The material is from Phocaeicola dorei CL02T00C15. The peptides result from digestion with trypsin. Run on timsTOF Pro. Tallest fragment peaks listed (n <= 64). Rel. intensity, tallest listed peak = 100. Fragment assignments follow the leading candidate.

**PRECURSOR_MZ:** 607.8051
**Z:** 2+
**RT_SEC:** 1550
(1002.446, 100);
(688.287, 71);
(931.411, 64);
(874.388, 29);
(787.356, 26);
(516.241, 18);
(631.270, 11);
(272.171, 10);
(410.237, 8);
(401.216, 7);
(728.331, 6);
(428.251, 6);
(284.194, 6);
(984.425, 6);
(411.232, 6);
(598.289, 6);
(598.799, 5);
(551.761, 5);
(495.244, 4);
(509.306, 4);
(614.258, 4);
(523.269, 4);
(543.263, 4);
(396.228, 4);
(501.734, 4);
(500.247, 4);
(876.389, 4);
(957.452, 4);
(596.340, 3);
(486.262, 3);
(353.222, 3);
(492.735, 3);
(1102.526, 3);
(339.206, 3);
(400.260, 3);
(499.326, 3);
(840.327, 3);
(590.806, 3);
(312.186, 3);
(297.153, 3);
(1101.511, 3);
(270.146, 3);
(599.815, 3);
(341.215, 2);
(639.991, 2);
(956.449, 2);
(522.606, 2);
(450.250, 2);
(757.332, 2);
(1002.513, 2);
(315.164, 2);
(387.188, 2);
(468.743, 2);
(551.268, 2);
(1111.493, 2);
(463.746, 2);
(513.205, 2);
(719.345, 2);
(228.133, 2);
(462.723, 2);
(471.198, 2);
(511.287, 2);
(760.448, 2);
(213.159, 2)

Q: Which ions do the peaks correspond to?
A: 213.159 b2 | 228.133 int. VAG | 272.171 y2 | 284.194 b3 | 315.164 int. VAGS | 341.215 b4 | 401.216 y3 | 410.237 b5-H2O | 428.251 b5 | 501.734 y10^2+ | 509.306 b6-H2O | 516.241 y4 | 551.268 y11^2+ | 598.799 p-H2O^2+ | 631.270 y5 | 688.287 y6 | 787.356 y7 | 874.388 y8 | 931.411 y9 | 984.425 y10-H2O | 1002.446 y10 | 1101.511 y11

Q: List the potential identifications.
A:
1. LVAGSVGDDEPR, 0.99

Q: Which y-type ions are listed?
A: y2, y3, y4, y5, y6, y7, y8, y9, y10 and y11.

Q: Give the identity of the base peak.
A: m/z 1002.446 represents y10, namely the last 10 residues (AGSVGDDEPR), charge 1+.

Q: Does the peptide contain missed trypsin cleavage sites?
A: Count: 0.

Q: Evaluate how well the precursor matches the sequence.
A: Compared with the calculated m/z (607.8042), the error amounts to +1.5 ppm.